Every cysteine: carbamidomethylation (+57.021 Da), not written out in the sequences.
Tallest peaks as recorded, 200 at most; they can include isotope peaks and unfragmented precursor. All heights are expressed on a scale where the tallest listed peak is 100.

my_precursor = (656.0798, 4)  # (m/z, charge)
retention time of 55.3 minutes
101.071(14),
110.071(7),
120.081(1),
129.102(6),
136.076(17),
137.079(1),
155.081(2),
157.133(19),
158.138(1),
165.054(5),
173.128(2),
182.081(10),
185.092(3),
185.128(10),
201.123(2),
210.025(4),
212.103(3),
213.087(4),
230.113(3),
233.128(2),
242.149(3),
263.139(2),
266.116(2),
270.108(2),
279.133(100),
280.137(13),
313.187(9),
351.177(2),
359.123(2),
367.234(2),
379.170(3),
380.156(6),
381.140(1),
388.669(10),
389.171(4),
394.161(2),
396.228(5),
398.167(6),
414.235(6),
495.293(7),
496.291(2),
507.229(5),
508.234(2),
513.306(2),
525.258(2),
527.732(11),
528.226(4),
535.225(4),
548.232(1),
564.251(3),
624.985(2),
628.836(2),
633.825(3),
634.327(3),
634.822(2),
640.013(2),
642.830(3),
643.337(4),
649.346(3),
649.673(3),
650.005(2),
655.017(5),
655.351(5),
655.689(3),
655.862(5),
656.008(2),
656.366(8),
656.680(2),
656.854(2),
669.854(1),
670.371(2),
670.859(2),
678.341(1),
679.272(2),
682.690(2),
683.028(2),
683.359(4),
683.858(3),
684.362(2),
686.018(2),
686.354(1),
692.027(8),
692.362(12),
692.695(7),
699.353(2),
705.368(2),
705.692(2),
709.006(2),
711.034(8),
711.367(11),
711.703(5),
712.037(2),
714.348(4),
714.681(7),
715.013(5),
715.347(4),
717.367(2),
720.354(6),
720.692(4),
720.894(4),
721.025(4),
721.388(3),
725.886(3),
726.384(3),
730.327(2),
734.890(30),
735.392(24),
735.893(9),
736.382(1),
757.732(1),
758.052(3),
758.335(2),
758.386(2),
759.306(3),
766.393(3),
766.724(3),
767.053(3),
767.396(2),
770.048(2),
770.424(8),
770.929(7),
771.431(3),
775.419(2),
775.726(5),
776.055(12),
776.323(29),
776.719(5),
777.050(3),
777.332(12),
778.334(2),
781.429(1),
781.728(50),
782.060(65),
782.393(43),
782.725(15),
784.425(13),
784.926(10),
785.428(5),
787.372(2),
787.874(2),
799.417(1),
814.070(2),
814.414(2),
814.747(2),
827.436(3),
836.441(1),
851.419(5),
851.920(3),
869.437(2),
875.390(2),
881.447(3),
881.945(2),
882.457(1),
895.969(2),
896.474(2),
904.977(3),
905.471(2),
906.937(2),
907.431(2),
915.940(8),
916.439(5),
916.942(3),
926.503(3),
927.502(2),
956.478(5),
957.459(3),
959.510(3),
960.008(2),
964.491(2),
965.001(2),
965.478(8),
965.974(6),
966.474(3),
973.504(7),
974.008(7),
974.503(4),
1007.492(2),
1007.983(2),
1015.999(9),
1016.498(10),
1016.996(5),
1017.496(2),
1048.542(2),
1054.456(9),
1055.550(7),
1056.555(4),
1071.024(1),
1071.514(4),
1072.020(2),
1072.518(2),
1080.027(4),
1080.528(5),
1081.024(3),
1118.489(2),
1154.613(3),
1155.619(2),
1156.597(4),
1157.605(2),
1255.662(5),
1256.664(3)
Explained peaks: 182.081 [y1 +Y], 279.133 [y2 +P], 394.161 [y3 +D], 548.232 [y5 +GP], 1054.456 [y10], 527.732 [y10²⁺], 185.128 [b2 +AL], 313.187 [b3 +Q], 414.235 [b4 +T], 513.306 [b5 +V], 670.371 [b13²⁺], 734.890 [b14²⁺ +E], 784.425 [b15²⁺ +V], 904.977 [b18²⁺ +PGS], 973.504 [b19²⁺ +H], 649.346 [b19³⁺], 692.027 [b20³⁺ +Q], 711.034 [b21³⁺ +G], 781.728 [b23³⁺ +PD], 814.070 [b24³⁺ +P], 396.228 [b4-H2O], 495.293 [b5-H2O], 725.886 [b14-H2O²⁺], 775.419 [b15-H2O²⁺], 895.969 [b18-H2O²⁺], 157.133 [a2], 155.081 [internal PG], 173.128 [internal TV-CO], 185.092 [internal PD-CO], 201.123 [internal TV], 212.103 [internal QT-H2O], 213.087 [internal PD], 230.113 [internal QT], 242.149 [internal LQ], 270.108 [internal GPD], 379.170 [internal PGSH], 398.167 [internal QGPD], 507.229 [internal PGSHQ], 564.251 [internal PGSHQG], 101.071 [imm. Q], 110.071 [imm. H], 136.076 [imm. Y], 137.079 [imm. Y isotope], 158.138 [a2 isotope], 280.137 [y2 isotope], 508.234 [internal PGSHQ isotope], 692.362 [b20³⁺ isotope], 692.695 [b20³⁺ 2nd isotope], 711.367 [b21³⁺ isotope], 711.703 [b21³⁺ 2nd isotope], 712.037 [b21³⁺ 3rd isotope], 726.384 [b14-H2O²⁺ isotope], 735.392 [b14²⁺ isotope], 735.893 [b14²⁺ 2nd isotope], 782.060 [b23³⁺ isotope], 782.393 [b23³⁺ 2nd isotope], 782.725 [b23³⁺ 3rd isotope], 784.926 [b15²⁺ isotope], 785.428 [b15²⁺ 2nd isotope], 896.474 [b18-H2O²⁺ isotope], 905.471 [b18²⁺ isotope], 974.008 [b19²⁺ isotope], 974.503 [b19²⁺ 2nd isotope]
Best match: ALQTVEKERGLGGEVPGSHQGPDPY [confident, 99%]
Formula: C113H177N33O39
Calculated mass: 2620.2881 Da
Precursor mass error: +0.7 ppm
Explained intensity: 58%
Bonds covered: 14 of 24
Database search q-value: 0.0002

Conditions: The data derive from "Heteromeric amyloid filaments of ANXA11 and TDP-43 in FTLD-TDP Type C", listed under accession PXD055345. Organism: Homo sapiens. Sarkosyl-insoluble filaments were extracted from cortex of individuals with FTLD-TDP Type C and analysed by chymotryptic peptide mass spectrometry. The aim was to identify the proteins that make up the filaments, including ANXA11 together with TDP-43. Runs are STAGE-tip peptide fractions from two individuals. Recorded for this sample: material: prefrontal cortex, sarkosyl-insoluble filament extract; clinical group: FTLD-TDP type C; extract: sarkosyl-insoluble, chymotrypsin digest; fraction: 2. The sample was digested using chymotrypsin. Acquisition: HCD on Q Exactive Plus.